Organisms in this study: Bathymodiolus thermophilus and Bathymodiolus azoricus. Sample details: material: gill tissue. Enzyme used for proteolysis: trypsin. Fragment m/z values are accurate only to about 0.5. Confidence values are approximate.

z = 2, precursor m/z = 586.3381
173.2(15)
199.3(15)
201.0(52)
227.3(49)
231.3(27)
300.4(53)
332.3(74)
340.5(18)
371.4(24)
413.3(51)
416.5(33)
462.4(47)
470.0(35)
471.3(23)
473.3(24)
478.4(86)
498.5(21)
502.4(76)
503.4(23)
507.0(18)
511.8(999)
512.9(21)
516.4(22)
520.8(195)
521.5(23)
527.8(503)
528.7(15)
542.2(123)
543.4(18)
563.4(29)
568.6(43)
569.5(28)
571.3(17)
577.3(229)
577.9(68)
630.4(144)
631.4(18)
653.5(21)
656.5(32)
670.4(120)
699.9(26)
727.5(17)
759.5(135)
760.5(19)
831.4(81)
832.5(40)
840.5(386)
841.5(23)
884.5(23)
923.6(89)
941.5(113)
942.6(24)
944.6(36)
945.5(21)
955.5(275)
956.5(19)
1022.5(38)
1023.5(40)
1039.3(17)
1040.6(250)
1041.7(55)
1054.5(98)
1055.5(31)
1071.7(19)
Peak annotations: 231.3: y2+; 332.3: y3+; 413.3: b3+; 502.4: y5+; 503.4: y5+ M+1; 542.2: b4+; 577.3: precursor-H2O++; 630.4: y6+; 631.4: y6+ M+1; 670.4: b5+; 759.5: y7+; 760.5: y7+ M+1; 840.5: b7+; 841.5: b7+ M+1; 923.6: b8-H2O+; 941.5: b8+; 942.6: b8+ M+1; 1022.5: b9-H2O+; 1023.5: b9-NH3+; 1040.6: b9+
Plausible peptides: {"LWIEQGLTVI": "99%"}
Calculated monoisotopic mass: 1170.6649 Da | Explained intensity: 38% | Cleavages seen: 6 of 9 | Precursor neutral mass: 1170.662 Da | Order not fixed by the main ion series: L1-I3, G6-L7